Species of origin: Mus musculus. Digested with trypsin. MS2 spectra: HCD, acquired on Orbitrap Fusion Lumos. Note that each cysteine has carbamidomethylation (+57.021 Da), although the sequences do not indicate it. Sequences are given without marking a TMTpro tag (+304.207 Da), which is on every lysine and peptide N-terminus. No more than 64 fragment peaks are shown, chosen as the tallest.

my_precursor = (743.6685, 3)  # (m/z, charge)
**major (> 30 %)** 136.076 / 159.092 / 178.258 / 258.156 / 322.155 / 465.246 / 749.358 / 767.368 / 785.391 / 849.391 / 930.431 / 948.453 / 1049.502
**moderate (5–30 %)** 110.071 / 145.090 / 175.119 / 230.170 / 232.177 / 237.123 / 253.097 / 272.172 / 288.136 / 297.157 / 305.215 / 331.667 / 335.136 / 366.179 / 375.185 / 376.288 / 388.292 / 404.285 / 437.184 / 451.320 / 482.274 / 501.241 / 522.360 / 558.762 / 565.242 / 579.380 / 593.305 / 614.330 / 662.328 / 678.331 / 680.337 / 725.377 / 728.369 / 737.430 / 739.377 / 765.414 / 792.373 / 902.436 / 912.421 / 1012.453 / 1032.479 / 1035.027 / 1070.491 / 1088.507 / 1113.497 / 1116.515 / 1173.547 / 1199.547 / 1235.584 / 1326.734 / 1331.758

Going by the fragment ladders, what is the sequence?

The neutral mass is 2227.984 Da for the 3+ precursor at m/z 743.6685.

y series | from C-terminus | start H2O + H+ (19.018):
y1 175.119: +156.101 = R
y2 322.155: +147.036 = M(+15.99)
y3 437.184: +115.029 = D
y4 565.242: +128.058 = Q
y5 678.331: +113.089 = L/I
y6 792.373: +114.042 = N
y7 849.391: +57.018 = G
y8 1012.453: +163.062 = Y
y9 1113.497: +101.044 = T
End of the y ladder to MH+: 1115.49 = a gap (residues unknown)

Reading the b ions from the N-terminus, with a proton (1.007) as the start:
b1 465.246: +464.239 = C(+57.02) with the terminal +304.21
b2 593.305: +128.059 = Q
b3 680.337: +87.032 = S
b4 767.368: +87.031 = S
b5 930.431: +163.063 = Y
b6 1116.515: +186.084 = W

The peptide that matches is CQSSYWTYGNIQDM(ox)R, with a calculated mass of 2227.995 Da. The steps do not tell L from I, so the letters chosen there are not shown by the ladders.

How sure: highly likely, 90%
What each peak is: 136.076 -> imm(Y); 159.092 -> imm(W); 175.119 -> y_1; 258.156 -> y_2-CH4SO; 288.136 -> int. WT; 305.215 -> tag ion; 322.155 -> y_2; 335.136 -> int. YGN; 437.184 -> y_3; 465.246 -> b_1; 501.241 -> y_4-CH4SO; 565.242 -> y_4; 593.305 -> b_2; 614.330 -> y_5-CH4SO; 662.328 -> b_3-H2O; 678.331 -> y_5; 680.337 -> b_3; 728.369 -> y_6-CH4SO; 739.377 -> a_4; 749.358 -> b_4-H2O; 767.368 -> b_4; 785.391 -> y_7-CH4SO; 792.373 -> y_6; 849.391 -> y_7; 902.436 -> a_5; 912.421 -> b_5-H2O; 930.431 -> b_5; 948.453 -> y_8-CH4SO; 1012.453 -> y_8; 1049.502 -> y_9-CH4SO; 1113.497 -> y_9; 1116.515 -> b_6; 1199.547 -> b_7-H2O; 1235.584 -> y_10-CH4SO